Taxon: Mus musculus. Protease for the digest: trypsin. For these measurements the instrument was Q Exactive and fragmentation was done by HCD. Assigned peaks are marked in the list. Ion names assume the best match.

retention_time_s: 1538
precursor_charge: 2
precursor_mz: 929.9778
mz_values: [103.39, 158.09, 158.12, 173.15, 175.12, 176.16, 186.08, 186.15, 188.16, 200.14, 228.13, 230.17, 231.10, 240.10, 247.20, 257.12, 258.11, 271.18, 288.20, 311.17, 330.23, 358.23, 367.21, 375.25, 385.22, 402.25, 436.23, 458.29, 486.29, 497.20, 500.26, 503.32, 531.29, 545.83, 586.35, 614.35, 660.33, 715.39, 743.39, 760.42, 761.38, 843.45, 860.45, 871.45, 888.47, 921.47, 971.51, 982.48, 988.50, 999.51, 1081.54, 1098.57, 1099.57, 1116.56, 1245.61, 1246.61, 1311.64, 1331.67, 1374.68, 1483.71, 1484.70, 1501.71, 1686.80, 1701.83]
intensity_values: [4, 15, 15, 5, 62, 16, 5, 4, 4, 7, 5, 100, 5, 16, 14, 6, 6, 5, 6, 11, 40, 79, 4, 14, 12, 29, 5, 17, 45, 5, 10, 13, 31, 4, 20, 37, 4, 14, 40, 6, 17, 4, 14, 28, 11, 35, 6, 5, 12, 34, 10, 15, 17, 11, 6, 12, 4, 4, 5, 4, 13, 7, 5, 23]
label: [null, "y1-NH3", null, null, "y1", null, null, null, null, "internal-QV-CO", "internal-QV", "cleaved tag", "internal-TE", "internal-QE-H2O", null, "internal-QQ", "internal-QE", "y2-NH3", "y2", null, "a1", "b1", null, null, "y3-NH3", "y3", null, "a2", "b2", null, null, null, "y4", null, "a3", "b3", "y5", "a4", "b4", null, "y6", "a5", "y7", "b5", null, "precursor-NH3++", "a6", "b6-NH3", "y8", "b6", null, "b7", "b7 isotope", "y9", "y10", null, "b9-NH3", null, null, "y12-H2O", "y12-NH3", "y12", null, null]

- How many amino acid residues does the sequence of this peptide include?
  13 residues long.

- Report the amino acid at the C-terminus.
  R = arginine.

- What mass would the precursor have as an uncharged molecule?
  1857.941 Da, from (m/z − 1.00728) × 2.

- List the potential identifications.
  (+229.16)-QQQEQQVTEENLR (prob. 99%)

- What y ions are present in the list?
  y1, y2, y3, y4, y5, y6, y7, y8, y9, y10 and y12.

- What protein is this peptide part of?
  Plasmalemma vesicle-associated protein (Plvap, Q91VC4), residues 206 to 218.